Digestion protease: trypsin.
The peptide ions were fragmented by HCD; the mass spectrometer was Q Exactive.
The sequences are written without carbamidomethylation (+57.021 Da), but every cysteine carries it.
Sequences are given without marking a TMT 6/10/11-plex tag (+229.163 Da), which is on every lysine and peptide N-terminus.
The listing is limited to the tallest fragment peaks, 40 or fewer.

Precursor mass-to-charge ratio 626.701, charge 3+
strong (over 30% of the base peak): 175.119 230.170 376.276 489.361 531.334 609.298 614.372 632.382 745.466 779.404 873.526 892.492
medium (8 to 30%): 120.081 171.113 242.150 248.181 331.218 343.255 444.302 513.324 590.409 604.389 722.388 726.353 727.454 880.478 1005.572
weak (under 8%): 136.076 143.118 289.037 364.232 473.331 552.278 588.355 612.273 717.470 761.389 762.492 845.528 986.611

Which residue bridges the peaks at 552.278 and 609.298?
Subtraction gives 57.020, which matches the residue mass of glycine (G) (57.021).

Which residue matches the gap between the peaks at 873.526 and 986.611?
The interval measures 113.085 and matches leucine or isoleucine (L/I), residue mass 113.084.

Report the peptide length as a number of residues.
The peptide is 15 residues long.

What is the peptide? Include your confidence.
TLSTLQIIGLGTFER, secure, 99%

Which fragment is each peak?
120.081 [imm(F)], 143.118 [internal-IG-CO], 171.113 [internal-IG], 175.119 [y1], 230.170 [tag ion], 242.150 [internal-LQ], 331.218 [b1], 444.302 [b2], 513.324 [b3-H2O], 531.334 [b3], 552.278 [y4], 604.389 [a4], 609.298 [y5], 614.372 [b4-H2O], 632.382 [b4], 717.470 [a5], 722.388 [y6], 727.454 [b5-H2O], 745.466 [b5], 761.389 [y7-H2O], 779.404 [y7], 845.528 [a6], 873.526 [b6], 892.492 [y8], 986.611 [b7], 1005.572 [y9]

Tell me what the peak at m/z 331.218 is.
m/z 331.218 is b1: the first residue (T), charge 1+.